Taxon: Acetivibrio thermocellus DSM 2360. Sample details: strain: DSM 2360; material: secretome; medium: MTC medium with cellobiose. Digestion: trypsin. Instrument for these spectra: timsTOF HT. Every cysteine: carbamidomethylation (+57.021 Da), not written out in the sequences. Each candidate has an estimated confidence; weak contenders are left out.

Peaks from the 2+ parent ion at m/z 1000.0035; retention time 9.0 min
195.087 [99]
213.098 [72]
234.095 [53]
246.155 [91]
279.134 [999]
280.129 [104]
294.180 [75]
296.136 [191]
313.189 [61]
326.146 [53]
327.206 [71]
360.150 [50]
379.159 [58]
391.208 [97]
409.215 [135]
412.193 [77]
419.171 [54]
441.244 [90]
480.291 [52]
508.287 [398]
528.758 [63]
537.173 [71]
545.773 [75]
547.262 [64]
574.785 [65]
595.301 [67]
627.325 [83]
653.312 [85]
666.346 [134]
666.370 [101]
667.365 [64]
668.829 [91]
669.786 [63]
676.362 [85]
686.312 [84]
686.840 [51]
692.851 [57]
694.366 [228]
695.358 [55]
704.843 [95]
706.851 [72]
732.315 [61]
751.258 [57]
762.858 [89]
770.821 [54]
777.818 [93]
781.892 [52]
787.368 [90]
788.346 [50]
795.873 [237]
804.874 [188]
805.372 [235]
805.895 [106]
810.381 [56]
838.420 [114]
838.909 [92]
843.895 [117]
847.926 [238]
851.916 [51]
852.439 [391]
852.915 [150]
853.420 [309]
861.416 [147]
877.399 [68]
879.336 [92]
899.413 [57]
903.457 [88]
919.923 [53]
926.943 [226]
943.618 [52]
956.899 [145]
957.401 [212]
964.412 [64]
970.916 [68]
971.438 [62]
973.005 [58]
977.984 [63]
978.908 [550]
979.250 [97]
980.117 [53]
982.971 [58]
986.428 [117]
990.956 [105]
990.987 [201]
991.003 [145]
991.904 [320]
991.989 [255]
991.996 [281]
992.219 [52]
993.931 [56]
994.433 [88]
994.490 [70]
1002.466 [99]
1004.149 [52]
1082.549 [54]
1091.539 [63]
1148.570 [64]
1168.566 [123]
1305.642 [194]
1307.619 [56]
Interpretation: GHTLVWHSQTPQWFFK, 98%
PTMs: none; Molecular formula: C97H131N25O22; Calculated mass: 1997.9901 Da; Mass error: +1.2 ppm; Explained intensity: 27%; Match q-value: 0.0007; Protein match: Beta-xylanase (Cthe_0912, A3DDW7); Species: Acetivibrio thermocellus; Measured neutral mass: 1997.992 Da
Peak annotations: 195.087: b2, 294.180: y2, 296.136: b3, 391.208: b4-H2O, 409.215: b4, 441.244: y3, 480.291: a5, 508.287: b5, 627.325: y4, 653.312: y10^2, 666.370: a6, 676.362: b6-H2O, 686.840: b12^2, 694.366: b6, 787.368: y12-NH3^2, 852.439: y6, 853.420: b14^2, 926.943: b15^2, 991.003: precursor-H2O^2, 1168.566: y9, 1305.642: y10